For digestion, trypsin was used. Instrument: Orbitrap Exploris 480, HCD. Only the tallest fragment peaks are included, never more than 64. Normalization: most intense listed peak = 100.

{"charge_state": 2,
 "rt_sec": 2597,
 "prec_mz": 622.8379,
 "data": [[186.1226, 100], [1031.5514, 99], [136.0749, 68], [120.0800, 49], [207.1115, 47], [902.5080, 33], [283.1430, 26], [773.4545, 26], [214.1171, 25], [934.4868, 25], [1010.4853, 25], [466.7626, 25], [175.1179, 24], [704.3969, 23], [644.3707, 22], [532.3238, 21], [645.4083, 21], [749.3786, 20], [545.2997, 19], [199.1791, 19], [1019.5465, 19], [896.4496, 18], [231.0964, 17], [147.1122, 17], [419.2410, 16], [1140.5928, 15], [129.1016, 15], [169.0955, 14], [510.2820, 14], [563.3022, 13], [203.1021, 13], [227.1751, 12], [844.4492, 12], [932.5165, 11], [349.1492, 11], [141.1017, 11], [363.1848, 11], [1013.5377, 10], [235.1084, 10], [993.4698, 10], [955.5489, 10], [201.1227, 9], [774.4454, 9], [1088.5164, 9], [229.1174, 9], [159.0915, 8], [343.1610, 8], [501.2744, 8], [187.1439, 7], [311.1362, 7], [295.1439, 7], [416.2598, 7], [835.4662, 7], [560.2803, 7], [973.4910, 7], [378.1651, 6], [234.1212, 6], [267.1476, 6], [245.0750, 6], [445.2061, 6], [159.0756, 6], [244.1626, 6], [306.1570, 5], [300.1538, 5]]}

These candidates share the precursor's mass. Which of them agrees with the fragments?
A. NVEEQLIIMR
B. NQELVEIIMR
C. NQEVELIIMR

NVEEQLIIMR, choice A. b and y ions matched in the spectrum: 9 for A, 4 for B and 6 for C.

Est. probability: 0.99
Annotation: y1 at 175.12 | y2 at 306.16 | y3 at 419.24 | y4 at 532.32 | y5 at 645.41 | y7 at 902.51 | y8 at 1031.55 | b2 at 214.12 | b3 at 343.16 | y8-H2O at 1013.54 | a2 at 186.12